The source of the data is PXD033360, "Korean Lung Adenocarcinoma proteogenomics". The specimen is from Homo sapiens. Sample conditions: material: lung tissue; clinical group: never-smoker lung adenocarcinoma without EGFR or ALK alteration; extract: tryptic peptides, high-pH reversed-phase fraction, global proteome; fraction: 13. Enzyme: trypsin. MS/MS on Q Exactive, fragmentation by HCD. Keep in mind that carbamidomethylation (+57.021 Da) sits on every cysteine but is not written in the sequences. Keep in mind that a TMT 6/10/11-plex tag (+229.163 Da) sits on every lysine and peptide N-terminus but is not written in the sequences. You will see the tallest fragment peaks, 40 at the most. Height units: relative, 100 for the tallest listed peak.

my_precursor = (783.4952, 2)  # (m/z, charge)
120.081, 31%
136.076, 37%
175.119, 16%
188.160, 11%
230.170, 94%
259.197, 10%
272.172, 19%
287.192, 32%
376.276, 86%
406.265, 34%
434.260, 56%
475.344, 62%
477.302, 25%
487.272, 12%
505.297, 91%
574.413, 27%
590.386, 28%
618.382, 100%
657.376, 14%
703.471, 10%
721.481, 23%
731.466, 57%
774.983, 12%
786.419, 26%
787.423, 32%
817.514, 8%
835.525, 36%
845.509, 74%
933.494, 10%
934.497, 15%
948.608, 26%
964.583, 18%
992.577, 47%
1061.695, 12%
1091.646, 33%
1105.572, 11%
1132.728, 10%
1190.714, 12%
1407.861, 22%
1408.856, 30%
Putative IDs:
1. GFALLNFVVK (99%)
Modified residues: only the fixed ones | Calculated mass: 1564.9747 Da | Precursor error: +0.7 ppm | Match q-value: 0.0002 | Source protein: Procollagen-lysine,2-oxoglutarate 5-dioxygenase 2 (PLOD2, O00469) | Precursor neutral mass: 1564.976 Da | Stretches of unproven order: none
Peak annotations: 120.081 = imm(F); 230.170 = intact tag; 259.197 = a1; 287.192 = b1; 376.276 = y1; 406.265 = a2; 434.260 = b2; 475.344 = y2; 477.302 = a3; 505.297 = b3; 574.413 = y3; 590.386 = a4; 618.382 = b4; 703.471 = y4-H2O; 721.481 = y4; 731.466 = b5; 774.983 = p-NH3++; 817.514 = a6; 835.525 = y5; 845.509 = b6; 948.608 = y6; 964.583 = a7; 992.577 = b7; 1061.695 = y7; 1091.646 = b8; 1132.728 = y8; 1190.714 = b9